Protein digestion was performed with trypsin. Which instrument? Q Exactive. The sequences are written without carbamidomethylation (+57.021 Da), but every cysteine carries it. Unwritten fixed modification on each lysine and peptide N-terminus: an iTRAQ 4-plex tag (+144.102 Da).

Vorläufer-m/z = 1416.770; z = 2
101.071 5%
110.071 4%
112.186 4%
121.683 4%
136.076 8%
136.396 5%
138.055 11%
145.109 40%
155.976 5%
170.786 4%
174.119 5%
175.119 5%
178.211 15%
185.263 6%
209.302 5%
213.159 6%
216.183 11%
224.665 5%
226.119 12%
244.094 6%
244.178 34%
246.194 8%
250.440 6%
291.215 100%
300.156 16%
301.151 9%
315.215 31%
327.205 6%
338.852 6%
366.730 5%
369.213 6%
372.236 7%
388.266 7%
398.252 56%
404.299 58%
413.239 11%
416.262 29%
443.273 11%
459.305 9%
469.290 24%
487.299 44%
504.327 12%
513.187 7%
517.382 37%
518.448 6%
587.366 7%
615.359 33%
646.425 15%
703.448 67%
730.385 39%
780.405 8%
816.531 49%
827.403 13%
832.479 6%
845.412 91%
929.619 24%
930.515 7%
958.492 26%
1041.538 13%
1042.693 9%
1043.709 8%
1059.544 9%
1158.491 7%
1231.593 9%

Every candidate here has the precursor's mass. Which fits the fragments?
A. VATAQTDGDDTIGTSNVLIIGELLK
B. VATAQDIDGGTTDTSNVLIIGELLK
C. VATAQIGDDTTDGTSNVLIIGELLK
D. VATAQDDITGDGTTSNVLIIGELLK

Choose D, VATAQDDITGDGTTSNVLIIGELLK. b and y ion matches: 13 for A, 15 for B, 13 for C and 18 for D.

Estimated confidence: 99%
Annotated peaks:
imm. Q: 101.071
whole tag: 145.109
int(VL): 213.159
a1: 216.183
int(QD): 244.094
b1: 244.178
y1: 291.215
int(IGE): 300.156
int(TAQ): 301.151
b2: 315.215
int(NVL): 327.205
a3: 388.266
b3-H2O: 398.252
y2: 404.299
int(IIGE): 413.239
b3: 416.262
a4: 459.305
b4-H2O: 469.290
b4: 487.299
y3: 517.382
a5: 587.366
b5: 615.359
y4: 646.425
y5: 703.448
b6: 730.385
y6: 816.531
b7-H2O: 827.403
b7: 845.412
y7: 929.619
b8: 958.492
b9-H2O: 1041.538
y8: 1042.693
b9: 1059.544
b11: 1231.593